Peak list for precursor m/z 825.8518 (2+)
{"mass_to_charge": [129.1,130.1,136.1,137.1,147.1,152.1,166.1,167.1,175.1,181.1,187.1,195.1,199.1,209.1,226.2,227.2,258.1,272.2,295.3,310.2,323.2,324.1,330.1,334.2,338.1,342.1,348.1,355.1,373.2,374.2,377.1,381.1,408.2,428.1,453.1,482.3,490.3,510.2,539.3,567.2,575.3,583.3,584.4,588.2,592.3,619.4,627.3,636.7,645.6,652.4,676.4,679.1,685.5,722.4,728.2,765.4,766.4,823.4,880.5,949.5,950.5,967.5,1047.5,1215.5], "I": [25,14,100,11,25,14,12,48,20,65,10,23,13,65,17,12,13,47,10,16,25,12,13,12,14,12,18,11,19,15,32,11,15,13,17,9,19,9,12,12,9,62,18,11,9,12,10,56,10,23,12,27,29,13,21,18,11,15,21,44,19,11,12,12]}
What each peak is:
mz,ion
175.1,y1
272.2,y2
373.2,y3
583.3,y5
355.1,y3-H2O
652.4,y6-H3PO4
765.4,y7-H3PO4
880.5,y8-H3PO4
1047.5,y9-H3PO4
408.2,b4-H3PO4
575.3,b5-H3PO4
584.4,y5 13C
766.4,y7-H3PO4 13C
Top candidate: LS[+79.9663]PKS[+79.9663]DIS[+79.9663]PLTPR
Reliability: 98%
Competing matches: -
Modified residues: phosphorylation on S2, phosphorylation on S5 and phosphorylation on S8 | Elemental formula: C62H110N17O29P3 | Calculated monoisotopic mass: 1649.6868 Da | Intensity explained: 21% | Cleavages seen: 4 of 12 | Protein: Microtubule-associated protein 1B (Map1b, P14873) | Location: 1774-1786 | Protein's organism: Mus musculus

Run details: The sample derives from Mus musculus. Spectra from Orbitrap Fusion Lumos. Expect fragment mass errors of up to 0.5 m/z.